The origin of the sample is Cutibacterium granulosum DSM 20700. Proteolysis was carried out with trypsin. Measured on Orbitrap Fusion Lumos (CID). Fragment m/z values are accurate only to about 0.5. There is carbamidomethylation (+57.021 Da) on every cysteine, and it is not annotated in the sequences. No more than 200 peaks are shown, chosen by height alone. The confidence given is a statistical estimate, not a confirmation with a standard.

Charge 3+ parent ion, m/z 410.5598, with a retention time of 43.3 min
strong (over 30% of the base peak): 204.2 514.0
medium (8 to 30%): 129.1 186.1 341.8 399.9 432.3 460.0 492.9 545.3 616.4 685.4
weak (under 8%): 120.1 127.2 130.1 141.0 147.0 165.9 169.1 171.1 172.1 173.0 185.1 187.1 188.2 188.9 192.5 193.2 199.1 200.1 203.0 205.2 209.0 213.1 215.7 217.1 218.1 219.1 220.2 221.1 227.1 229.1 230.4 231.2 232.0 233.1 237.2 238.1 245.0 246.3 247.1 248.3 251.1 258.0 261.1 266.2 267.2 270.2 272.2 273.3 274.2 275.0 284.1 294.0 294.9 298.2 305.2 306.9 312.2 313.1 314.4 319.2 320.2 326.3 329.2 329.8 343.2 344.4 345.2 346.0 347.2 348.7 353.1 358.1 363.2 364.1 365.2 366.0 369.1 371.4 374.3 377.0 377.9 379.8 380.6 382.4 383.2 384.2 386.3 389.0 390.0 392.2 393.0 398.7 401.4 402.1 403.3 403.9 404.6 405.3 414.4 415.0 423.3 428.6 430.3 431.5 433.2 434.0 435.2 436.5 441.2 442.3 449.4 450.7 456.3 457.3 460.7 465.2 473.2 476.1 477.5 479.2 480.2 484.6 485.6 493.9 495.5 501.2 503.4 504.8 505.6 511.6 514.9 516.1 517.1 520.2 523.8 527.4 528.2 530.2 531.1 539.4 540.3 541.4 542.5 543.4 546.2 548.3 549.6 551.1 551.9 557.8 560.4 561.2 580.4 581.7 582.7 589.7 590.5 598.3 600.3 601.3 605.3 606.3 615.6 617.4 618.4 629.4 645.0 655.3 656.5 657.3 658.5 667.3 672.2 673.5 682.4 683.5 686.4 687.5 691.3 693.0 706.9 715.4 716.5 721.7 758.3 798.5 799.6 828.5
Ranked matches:
1. (pyro)-QSLVHHLLDGK - 0.99
Mods: cyclisation to pyroglutamate on the N-terminus
Monoisotopic mass: 1228.6564 Da
Matched intensity: 58%
Backbone bonds with an ion: 8 of 10
Protein: ATP synthase subunit delta (atpH, U1GIL5)
Residues: 56-66
Taxon: Cutibacterium granulosum
Peak annotations:
204.2: y2
319.2: y3
432.3: y4
545.3: y5
682.4: y6
341.8: y6²⁺
460.0: y8²⁺
199.1: b2
312.2: b3
548.3: b5
685.4: b6
343.2: b6²⁺
798.5: b7
399.9: b7²⁺
514.0: b9²⁺
542.5: b10²⁺
129.1: y1-H2O
186.1: y2-H2O
383.2: a4
433.2: y4 M+1
546.2: y5 M+1
683.5: y6 M+1
686.4: b6 M+1
799.6: b7 M+1